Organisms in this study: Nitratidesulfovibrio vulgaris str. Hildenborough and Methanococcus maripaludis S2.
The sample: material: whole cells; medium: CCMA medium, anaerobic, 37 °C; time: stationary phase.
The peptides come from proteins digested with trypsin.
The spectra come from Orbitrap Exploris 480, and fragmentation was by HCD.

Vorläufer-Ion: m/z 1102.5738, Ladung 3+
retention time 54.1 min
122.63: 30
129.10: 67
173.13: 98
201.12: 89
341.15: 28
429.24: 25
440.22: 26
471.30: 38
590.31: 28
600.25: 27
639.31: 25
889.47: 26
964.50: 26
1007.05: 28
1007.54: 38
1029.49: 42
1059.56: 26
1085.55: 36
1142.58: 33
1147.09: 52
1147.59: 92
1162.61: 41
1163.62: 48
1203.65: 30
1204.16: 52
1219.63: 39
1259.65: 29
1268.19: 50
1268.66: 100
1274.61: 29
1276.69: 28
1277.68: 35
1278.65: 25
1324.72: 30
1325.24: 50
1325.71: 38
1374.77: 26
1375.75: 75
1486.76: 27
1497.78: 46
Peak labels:
- 129.10: y1-H2O
- 173.13: a2
- 201.12: b2
- 429.24: b4
- 590.31: y5
- 964.50: y9
- 1059.56: y20++
- 1162.61: y11
- 1163.62: y11 M+1
- 1259.65: y12-NH3
Putative IDs: {"SILDETIELSSDLISINSVNPTFGGIGEKEK": "tentative, 45%", "SILDETIEISSDLISINSVNPTFGGIGEKEK": "speculative, 15%"}
Neutral mass: 3304.700 Da